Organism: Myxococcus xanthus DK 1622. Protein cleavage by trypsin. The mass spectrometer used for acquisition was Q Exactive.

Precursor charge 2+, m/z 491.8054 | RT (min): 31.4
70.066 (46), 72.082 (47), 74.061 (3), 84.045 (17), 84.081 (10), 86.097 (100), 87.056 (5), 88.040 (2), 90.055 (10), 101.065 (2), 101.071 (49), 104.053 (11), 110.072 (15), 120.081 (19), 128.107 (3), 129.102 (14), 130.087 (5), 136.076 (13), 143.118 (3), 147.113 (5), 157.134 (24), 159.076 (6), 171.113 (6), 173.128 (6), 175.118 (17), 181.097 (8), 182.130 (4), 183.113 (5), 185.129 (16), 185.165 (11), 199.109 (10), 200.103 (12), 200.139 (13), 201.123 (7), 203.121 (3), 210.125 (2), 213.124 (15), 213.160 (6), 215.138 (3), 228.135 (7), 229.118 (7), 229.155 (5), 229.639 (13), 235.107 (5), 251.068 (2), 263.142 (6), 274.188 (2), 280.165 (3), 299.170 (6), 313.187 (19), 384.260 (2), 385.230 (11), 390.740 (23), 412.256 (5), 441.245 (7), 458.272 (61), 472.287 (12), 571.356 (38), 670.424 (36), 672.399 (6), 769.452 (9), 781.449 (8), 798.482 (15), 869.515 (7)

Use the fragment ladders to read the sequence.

The neutral mass of the precursor (m/z 491.8054, 2+) is 981.596 Da.

y ladder from the C-terminus, baseline water + proton = 19.018:
y1 175.118: +156.100 = R
y2 274.188: +99.070 = V
y4 458.272: +184.084 = maybe P + S; order not shown
y5 571.356: +113.084 = L/I
y6 670.424: +99.068 = V
y7 798.482: +128.058 = Q
y8 869.515: +71.033 = A
From the final y ion to the full peptide (MH+): 113.09 = L/I

The b ladder begins at 1.007 (a proton) and is read from the N-terminus:
b2 185.129: +184.122 = maybe A + L/I; order not shown
b3 313.187: +128.058 = Q
b4 412.256: +99.069 = V

These singly charged ions give only part of the sequence: LAQVL<184.084>VR. I and L are not distinguished.

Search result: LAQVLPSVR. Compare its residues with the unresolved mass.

The gap of 184.084 is PS, calculated 184.085.
Calculated mass 981.597 Da; observed 981.596 Da.

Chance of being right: 0.99
Annotated peaks: 70.066 = immonium P, 72.082 = immonium V, 84.045 = immonium Q-NH3, 86.097 = immonium L/I, 101.071 = immonium Q, 157.134 = a2, 175.118 = y1, 185.129 = b2, 185.165 = internal-VL-CO, 200.103 = internal-AQ, 200.139 = internal-QV-CO, 213.160 = internal-VL, 228.135 = internal-QV, 229.639 = y4^2, 274.188 = y2, 299.170 = internal-AQV, 313.187 = b3, 384.260 = a4, 390.740 = y7-H2O^2, 412.256 = b4, 441.245 = y4-NH3, 458.272 = y4, 571.356 = y5, 670.424 = y6, 781.449 = y7-NH3, 798.482 = y7, 869.515 = y8